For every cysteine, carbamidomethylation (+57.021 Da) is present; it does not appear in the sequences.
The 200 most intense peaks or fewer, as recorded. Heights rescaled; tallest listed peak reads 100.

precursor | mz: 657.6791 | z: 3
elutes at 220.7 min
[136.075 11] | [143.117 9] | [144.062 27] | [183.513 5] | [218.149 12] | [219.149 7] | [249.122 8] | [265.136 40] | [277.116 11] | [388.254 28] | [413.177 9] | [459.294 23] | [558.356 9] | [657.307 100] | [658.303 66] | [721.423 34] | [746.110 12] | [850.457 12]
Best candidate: GLQNFVESVFEYVAGIAK - very likely
PTMs: none
Elemental formula: C92H139N21O27
Monoisotopic mass: 1970.0149 Da
Error: +0.3 ppm
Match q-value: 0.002
Neutral mass: 1970.015 Da
Order not shown by the fragments: G1-F10, G15-I16, A17-K18
Assignments:
136.08 immonium Y
143.12 a2
218.15 y2
249.12 internal-FE-CO
277.12 internal-FE
388.25 y4
459.29 y5
558.36 y6
721.42 y7
850.46 y8

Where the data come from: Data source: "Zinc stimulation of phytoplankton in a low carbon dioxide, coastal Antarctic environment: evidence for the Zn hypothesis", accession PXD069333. Shipboard incubation experiments with natural coastal Antarctic phytoplankton communities tested whether zinc, iron and vitamin B12 limit growth. Seawater was amended with iron, zinc, B12, combinations, or the iron chelator desferrioxamine B, and the biomass was analysed by metaproteomics to detect zinc and iron stress proteins. The proteins were cleaved with trypsin. Spectrometer: Orbitrap Fusion.